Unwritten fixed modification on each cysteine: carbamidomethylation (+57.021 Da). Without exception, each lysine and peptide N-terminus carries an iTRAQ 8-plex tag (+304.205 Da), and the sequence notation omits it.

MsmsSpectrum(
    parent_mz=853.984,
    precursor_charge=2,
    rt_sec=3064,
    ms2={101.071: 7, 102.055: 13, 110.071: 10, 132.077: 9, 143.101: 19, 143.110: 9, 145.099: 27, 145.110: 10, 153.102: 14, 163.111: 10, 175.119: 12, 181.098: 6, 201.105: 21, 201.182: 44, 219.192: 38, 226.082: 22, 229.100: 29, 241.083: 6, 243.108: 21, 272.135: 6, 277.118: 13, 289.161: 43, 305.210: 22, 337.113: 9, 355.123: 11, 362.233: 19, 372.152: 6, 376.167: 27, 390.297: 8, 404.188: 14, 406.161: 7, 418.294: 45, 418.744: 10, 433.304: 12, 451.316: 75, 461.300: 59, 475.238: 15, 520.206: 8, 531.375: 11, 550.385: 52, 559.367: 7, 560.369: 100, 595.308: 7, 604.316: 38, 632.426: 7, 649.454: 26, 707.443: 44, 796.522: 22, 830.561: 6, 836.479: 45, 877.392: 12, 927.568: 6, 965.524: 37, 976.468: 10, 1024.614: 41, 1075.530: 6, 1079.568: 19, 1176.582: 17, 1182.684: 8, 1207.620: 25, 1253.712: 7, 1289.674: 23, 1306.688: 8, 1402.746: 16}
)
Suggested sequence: IITVVGTVTDDNR
Conf.: 99%
Modifications: only the fixed ones | Chemical formula: C66[13C]7H127N20[15N]O25 | Theoretical neutral mass: 1705.9517 Da | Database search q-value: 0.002 | Measured neutral mass: 1705.953 Da
Assignments: {"175.119": "y_1", "272.135": "y_2-NH3", "289.161": "y_2", "305.210": "cleaved tag", "390.297": "a_1", "404.188": "y_3", "418.294": "b_1", "531.375": "b_2", "632.426": "b_3", "830.561": "b_5", "877.392": "y_8", "976.468": "y_9", "1075.530": "y_10", "1176.582": "y_11", "1289.674": "y_12"}
Probably mixed in: GVVFEENQVAGTPMFVVK, 3+, precursor 853.81. Ions: y_1 451.316, b_2 461.300, y_2 550.385, b_3 560.369, y_3 649.454, y_4 796.522, b_5 836.479, b_6 965.524, y_6 1024.614, b_7 1079.568, y_8 1182.684, b_8 1207.620, y_9 1253.712, b_9 1306.688

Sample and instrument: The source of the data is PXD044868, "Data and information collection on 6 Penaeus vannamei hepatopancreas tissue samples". The specimen is from Penaeus vannamei. Digestion was done with trypsin. The mass spectrometer used for acquisition was Q Exactive HF.